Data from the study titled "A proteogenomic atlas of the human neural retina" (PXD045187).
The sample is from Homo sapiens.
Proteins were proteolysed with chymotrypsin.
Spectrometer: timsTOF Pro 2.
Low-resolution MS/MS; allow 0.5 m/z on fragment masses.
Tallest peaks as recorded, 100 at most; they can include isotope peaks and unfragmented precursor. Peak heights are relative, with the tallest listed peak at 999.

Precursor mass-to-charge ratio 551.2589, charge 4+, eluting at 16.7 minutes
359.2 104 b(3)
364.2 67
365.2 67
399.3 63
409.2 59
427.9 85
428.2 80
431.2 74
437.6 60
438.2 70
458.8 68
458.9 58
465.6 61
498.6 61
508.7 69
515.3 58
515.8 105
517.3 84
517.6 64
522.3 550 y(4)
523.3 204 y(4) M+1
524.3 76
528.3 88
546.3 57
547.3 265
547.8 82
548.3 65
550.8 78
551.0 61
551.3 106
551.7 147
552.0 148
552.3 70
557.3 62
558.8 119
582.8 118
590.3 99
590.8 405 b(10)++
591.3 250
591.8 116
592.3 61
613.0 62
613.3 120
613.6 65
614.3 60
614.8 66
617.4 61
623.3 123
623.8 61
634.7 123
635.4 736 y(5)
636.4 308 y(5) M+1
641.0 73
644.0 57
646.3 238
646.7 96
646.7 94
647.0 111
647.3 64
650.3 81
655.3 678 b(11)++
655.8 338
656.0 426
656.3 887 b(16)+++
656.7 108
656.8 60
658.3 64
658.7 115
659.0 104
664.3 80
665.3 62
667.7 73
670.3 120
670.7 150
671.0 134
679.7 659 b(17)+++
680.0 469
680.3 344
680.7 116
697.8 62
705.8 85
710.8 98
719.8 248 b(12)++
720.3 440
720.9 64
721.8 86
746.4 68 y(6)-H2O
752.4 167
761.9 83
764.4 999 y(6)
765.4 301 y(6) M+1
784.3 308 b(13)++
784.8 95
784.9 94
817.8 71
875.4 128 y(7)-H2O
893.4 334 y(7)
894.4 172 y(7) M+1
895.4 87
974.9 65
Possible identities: {"MARKM[+15.9949]KDTDSEEEIREAF": "65%", "M[+15.9949]ARKMKDTDSEEEIREAF": "30%"}
The doubt is over which residue is modified.
From protein: Calmodulin-1 (CALM1, P0DP23) | Position in protein: 73-90 | Precursor neutral mass: 2201.006 Da